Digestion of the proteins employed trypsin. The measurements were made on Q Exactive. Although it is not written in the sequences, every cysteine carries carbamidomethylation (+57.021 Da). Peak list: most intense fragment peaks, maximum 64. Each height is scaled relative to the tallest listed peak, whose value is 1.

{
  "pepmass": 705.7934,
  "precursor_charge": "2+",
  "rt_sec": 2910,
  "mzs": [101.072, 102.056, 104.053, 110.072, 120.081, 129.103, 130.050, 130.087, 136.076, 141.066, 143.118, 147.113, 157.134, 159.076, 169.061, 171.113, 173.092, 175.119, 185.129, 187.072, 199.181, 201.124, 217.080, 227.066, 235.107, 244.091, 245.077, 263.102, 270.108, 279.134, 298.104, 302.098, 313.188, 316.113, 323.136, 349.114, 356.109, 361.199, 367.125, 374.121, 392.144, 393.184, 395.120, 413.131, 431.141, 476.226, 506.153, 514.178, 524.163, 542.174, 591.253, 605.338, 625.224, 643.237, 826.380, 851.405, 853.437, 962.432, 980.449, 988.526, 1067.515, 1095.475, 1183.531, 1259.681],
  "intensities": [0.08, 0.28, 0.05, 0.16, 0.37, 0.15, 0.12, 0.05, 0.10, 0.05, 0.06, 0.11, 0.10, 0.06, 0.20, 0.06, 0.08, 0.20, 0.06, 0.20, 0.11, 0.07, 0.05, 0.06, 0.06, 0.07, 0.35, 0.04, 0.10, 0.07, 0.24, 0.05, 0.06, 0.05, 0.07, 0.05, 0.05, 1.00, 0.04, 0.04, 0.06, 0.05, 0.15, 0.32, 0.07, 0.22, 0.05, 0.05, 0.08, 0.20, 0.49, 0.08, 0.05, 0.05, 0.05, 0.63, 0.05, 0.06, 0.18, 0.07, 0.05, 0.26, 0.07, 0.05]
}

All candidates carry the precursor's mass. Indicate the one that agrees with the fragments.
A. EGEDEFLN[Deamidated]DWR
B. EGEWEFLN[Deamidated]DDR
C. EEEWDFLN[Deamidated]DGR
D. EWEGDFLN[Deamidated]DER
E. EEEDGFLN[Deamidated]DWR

The answer is EGEDEFLN[Deamidated]DWR, option A. Matched b and y ions per candidate: 10 for A, 4 for B, 1 for C, 2 for D and 5 for E.

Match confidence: 99%
Annotated peaks:
175.119	y1
361.199	y2
476.226	y3
591.253	y4
851.405	y6
980.449	y7
1095.475	y8
187.072	b2
316.113	b3
431.141	b4
962.432	y7-H2O
169.061	b2-H2O
298.104	b3-H2O
413.131	b4-H2O
542.174	b5-H2O
102.056	a1
159.076	a2
217.080	int ED-CO
227.066	int ED-H2O
245.077	int ED
302.098	int GED
356.109	int EDE-H2O
374.121	int EDE
392.144	int DEF
120.081	imm F